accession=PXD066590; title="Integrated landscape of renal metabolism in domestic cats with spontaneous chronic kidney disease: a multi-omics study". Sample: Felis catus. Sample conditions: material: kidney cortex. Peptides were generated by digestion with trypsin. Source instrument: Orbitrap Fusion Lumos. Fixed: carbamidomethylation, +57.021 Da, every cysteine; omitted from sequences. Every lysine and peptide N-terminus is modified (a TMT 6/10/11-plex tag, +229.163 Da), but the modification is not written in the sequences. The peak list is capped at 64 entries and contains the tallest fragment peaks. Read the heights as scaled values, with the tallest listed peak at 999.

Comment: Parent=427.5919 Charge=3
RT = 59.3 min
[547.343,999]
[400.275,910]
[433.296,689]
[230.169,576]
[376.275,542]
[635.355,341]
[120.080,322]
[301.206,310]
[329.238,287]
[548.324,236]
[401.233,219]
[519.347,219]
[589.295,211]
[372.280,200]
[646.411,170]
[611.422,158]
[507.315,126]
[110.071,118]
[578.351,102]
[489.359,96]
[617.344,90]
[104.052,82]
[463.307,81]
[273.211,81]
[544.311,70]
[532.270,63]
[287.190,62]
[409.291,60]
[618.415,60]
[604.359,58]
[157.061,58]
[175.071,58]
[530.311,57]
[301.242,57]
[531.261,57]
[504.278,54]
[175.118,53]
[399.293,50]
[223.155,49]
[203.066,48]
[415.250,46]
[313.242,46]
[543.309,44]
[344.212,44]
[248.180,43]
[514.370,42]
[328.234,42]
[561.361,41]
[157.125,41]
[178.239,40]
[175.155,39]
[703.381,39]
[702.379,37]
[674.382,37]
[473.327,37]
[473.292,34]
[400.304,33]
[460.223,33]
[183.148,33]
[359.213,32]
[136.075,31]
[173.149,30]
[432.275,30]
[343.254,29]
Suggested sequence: AVFVSDGK - 99%
Modified residues: only the fixed ones
Chemical formula: C53[13C]8H99N11[15N]2O16
Monoisotopic mass: 1279.7542 Da
Precursor error: -0.2 ppm
Matched intensity: 66%
Bonds covered: 7 of 7
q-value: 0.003
From protein: Coronin (CORO1A, A0ABI7ZW73)
Location: 226-233
Species: Felis catus
Observed mass: 1279.754 Da
Peak annotations:
[547.343,999] = b3+
[400.275,910] = b2+
[433.296,689] = y2+
[230.169,576] = cleaved tag
[376.275,542] = y1+
[635.355,341] = y4+
[120.080,322] = immonium F
[301.206,310] = b1+
[329.238,287] = none
[548.324,236] = y3+
[401.233,219] = none
[519.347,219] = a3+
[589.295,211] = none
[372.280,200] = a2+
[646.411,170] = b4+
[611.422,158] = none
[507.315,126] = none
[110.071,118] = none
[578.351,102] = none
[489.359,96] = none
[617.344,90] = y4-H2O+
[104.052,82] = none
[463.307,81] = none
[273.211,81] = a1+
[544.311,70] = none
[532.270,63] = none
[287.190,62] = none
[409.291,60] = none
[618.415,60] = a4+
[604.359,58] = none
[157.061,58] = none
[175.071,58] = int(SD-CO)
[530.311,57] = y3-H2O+
[301.242,57] = none
[531.261,57] = none
[504.278,54] = none
[175.118,53] = none
[399.293,50] = none
[223.155,49] = none
[203.066,48] = int(SD)
[415.250,46] = none
[313.242,46] = none
[543.309,44] = none
[344.212,44] = none
[248.180,43] = none
[514.370,42] = none
[328.234,42] = none
[561.361,41] = none
[157.125,41] = none
[178.239,40] = none
[175.155,39] = none
[703.381,39] = none
[702.379,37] = none
[674.382,37] = none
[473.327,37] = none
[473.292,34] = none
[400.304,33] = none
[460.223,33] = none
[183.148,33] = none
[359.213,32] = none
[136.075,31] = none
[173.149,30] = none
[432.275,30] = none
[343.254,29] = none